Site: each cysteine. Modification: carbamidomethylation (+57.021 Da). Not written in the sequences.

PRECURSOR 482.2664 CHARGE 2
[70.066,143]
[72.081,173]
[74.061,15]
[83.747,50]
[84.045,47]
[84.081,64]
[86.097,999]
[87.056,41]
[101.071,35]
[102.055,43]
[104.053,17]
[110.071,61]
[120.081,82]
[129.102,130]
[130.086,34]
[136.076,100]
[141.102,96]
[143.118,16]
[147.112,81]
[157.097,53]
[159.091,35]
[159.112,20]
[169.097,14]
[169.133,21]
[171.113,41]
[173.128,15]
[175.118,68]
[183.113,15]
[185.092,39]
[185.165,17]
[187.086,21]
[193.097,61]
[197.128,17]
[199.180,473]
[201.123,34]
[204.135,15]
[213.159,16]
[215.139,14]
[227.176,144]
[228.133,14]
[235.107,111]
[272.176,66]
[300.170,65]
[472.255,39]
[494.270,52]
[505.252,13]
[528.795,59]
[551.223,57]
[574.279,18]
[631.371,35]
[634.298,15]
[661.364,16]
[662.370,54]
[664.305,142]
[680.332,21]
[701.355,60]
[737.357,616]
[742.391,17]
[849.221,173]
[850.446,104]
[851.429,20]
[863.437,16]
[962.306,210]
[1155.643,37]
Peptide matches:
* ILGGEFTAR (highly likely)
Precursor error: -0.3 ppm; Backbone bonds with an ion: 5 of 8; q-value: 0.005; Observed mass: 962.518 Da; Stretches of unproven order: G4-E5, F6-A8
Peak labels: y1 (175.118), y4 (494.270), y6 (680.332), y7 (737.357), y8 (850.446), b2 (227.176), a2 (199.180), int. LG-CO (143.118), int. LG (171.113), int. LGG (228.133), imm T (74.061), imm E-H2O (84.045), imm L/I (86.097), imm E (102.055), imm F (120.081)

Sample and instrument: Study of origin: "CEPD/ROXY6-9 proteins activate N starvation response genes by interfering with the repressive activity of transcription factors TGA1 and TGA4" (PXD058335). The sample is from Arabidopsis thaliana. Conditions of this sample: strain: Col-0; material: root; treatment: biotin 150 µM, 1 h; extract: streptavidin pull-down of biotinylated proteins. The proteins had been digested by trypsin. Instrument = Q Exactive HF. Fragments with a clear isotope pattern were recalculated as singly charged ions.